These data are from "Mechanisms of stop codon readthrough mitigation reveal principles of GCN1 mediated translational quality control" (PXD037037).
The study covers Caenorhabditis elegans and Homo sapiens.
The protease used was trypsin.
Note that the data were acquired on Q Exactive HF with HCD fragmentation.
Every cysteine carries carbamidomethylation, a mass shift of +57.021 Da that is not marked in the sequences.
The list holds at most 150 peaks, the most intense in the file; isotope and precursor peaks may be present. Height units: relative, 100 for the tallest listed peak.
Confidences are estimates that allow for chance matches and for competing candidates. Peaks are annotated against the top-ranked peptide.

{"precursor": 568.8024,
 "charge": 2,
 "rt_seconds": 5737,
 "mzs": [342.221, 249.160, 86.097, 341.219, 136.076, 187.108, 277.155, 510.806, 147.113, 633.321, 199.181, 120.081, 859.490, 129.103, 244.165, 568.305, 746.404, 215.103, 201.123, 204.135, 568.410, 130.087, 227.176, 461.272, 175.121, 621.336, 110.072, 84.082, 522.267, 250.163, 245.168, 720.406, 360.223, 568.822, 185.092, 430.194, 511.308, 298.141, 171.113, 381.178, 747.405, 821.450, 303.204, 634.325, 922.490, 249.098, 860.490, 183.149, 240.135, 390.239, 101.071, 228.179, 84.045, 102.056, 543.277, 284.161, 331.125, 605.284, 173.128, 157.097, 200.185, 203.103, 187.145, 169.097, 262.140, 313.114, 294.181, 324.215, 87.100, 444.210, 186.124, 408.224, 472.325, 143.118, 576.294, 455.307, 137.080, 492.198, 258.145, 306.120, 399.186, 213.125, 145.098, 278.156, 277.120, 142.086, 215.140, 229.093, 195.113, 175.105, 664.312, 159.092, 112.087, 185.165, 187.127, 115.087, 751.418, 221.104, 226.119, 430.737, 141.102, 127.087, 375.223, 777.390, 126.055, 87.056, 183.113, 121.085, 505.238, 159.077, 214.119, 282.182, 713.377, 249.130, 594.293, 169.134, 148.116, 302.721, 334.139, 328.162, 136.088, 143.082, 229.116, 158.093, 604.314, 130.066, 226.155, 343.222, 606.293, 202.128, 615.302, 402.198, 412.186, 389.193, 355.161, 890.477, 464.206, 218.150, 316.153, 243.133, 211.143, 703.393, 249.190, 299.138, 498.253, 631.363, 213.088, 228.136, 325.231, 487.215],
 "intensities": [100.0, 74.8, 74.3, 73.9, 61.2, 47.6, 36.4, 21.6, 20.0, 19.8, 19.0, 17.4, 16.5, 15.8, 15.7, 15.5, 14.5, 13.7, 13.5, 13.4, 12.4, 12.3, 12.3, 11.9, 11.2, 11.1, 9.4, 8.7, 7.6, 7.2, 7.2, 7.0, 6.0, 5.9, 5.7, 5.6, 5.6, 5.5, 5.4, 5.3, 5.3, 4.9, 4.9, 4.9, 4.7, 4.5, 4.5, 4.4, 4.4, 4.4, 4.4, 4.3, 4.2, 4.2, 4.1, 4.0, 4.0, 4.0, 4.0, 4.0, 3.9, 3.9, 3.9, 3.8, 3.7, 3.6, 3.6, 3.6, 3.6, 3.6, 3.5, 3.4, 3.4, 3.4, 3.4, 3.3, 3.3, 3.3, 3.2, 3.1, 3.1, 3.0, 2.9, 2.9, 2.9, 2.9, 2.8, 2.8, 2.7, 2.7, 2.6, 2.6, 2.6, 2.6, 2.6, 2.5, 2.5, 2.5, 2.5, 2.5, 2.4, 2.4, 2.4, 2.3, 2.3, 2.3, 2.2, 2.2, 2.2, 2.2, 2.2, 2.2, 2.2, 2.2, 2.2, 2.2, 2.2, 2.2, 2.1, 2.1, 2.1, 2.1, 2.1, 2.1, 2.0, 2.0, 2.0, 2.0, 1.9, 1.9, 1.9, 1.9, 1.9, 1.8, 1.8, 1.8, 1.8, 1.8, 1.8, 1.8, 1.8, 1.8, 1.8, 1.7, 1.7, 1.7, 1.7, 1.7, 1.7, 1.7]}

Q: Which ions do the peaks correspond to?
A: {"187.108": "a2", "277.155": "y2-NH3", "147.113": "y1", "120.081": "immonium F", "129.103": "y1-H2O", "215.103": "b2", "130.087": "y1-NH3", "621.336": "y5", "84.082": "immonium K-NH3", "522.267": "y4", "720.406": "y6", "298.141": "b3-H2O", "821.450": "y7", "294.181": "y2", "408.224": "y3", "399.186": "b4-H2O", "278.156": "y2-NH3 isotope", "87.056": "immonium N", "121.085": "immonium F isotope", "505.238": "y4-NH3", "148.116": "y1 isotope", "604.314": "y5-NH3", "316.153": "b3", "498.253": "b5-H2O"}

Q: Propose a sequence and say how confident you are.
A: DVTTVVNNFK
Probability: 99%

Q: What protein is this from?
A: WSN domain-containing protein (moa-1, C3JXD8, Caenorhabditis elegans), residues 486 to 495.